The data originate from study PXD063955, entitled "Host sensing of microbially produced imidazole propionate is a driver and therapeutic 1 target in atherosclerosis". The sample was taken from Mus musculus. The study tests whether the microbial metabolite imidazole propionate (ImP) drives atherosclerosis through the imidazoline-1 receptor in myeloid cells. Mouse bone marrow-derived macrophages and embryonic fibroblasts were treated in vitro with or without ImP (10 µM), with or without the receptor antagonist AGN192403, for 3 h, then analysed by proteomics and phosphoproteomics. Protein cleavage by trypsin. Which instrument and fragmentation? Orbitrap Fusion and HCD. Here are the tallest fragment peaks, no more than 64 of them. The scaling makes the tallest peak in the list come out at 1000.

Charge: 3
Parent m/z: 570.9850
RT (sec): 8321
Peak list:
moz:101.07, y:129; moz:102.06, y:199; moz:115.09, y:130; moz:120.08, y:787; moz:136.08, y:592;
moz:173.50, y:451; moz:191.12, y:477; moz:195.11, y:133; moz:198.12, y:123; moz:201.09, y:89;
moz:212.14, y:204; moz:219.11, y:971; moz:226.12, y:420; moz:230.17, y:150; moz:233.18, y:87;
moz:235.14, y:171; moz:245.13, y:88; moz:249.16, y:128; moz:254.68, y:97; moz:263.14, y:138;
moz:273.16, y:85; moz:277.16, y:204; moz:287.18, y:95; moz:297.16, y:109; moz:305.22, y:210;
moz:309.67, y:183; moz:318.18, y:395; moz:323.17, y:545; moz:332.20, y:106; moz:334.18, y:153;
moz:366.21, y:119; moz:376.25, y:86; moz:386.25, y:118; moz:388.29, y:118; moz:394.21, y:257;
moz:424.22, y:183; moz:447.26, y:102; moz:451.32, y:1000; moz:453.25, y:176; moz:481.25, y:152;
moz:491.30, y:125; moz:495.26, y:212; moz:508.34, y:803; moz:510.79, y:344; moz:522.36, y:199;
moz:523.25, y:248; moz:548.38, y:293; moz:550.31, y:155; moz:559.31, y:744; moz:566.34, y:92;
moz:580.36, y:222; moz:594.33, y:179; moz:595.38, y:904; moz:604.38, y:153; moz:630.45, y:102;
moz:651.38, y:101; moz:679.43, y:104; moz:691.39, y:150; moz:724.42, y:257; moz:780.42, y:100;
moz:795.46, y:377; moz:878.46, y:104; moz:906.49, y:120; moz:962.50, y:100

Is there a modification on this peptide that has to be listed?
Yes. Modification(s): a TMTpro tag on K13.

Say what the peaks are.
y1 +K(+304.21) 451.32, y2 +G 508.34, y2^2 254.68, y3 +S 595.38, y4 +E 724.42, y5 +A 795.46, y7^2 +PQ 510.79, y8^2 +P 559.31, b2 +FA 219.11, b3 +V 318.18, b4 +Y 481.25, b5 +L 594.33, b6 +P 691.39, y6-NH3 906.49, y6-H2O^2 453.25, y8-H2O^2 550.31, a2 191.12, a5 566.34, internal-PP 195.11, internal-PQ-CO 198.12, internal-AE 201.09, internal-PQ 226.12, internal-VY-CO 235.14, internal-YL-CO 249.16, internal-VY 263.14, internal-YL 277.16, internal-PQA 297.16, internal-PPQ 323.17, internal-AVY 334.18, internal-PPQA 394.21, internal-AVYL 447.26, internal-PPQAE 523.25, imm(Q) 101.07, imm(E) 102.06, imm(F) 120.08, imm(Y) 136.08, whole tag 305.22

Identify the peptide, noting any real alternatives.
FAVYLPPQAESGK(+304.21)
Certainty: 0.99

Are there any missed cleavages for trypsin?
No site was missed.

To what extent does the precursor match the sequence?
Taking 570.9844 as the calculated m/z, the error equals +1.1 ppm.

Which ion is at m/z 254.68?
The signal at m/z 254.68 is annotated y2^2: the last 2 residues (GK), charge 2+.